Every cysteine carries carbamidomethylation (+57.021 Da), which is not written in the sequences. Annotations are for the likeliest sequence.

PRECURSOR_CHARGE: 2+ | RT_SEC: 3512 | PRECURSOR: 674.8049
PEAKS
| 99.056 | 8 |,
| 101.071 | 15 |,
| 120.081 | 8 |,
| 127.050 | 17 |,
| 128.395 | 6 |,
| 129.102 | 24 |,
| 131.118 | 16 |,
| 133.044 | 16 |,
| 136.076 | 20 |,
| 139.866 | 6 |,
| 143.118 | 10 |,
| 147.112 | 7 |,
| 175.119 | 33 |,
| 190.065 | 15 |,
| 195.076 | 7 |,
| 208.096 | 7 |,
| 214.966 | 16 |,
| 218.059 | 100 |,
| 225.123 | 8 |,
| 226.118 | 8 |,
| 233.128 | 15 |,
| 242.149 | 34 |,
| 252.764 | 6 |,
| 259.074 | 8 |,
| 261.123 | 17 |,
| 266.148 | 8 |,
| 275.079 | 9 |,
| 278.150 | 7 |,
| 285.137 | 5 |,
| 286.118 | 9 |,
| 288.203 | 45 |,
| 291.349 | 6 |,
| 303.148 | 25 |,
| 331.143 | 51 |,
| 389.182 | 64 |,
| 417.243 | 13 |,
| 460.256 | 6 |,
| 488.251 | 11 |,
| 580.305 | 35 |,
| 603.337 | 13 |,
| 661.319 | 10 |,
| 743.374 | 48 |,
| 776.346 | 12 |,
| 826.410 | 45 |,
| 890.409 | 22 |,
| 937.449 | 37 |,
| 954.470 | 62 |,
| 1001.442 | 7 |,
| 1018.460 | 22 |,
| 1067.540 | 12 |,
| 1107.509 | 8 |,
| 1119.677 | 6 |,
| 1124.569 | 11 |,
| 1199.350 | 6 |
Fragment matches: y1 at 175.12; y2 at 288.20; y3 at 417.24; y4 at 580.31; y5 at 743.37; y6 at 890.41; y7 at 1018.46; b2 at 218.06; b3 at 331.14; y6-CH4SO at 826.41; y7-CH4SO at 954.47; y7-NH3 at 1001.44; y9-CH4SO at 1124.57; a1 at 133.04; a2 at 190.07; a3 at 303.15; internal-IQ at 242.15; internal-IQM(ox) at 389.18; imm(Q) at 101.07; imm(Y) at 136.08
Match: CGIQM(ox)YYELR
Confidence in the match: high, 99%
Modified residues: oxidation on M5; Theoretical neutral mass: 1347.5951 Da; Intensity explained: 65%; Bonds covered: 8 of 9; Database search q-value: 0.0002; Protein match: Rod cGMP-specific 3',5'-cyclic phosphodiesterase subunit alpha (Pde6a, P27664); Protein positions: 521-530; Species: Mus musculus

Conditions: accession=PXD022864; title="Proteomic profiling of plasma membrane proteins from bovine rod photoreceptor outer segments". The study covers Bos taurus and Mus musculus. enzyme=trypsin. Fragment spectra were generated by HCD and measured on Q Exactive HF.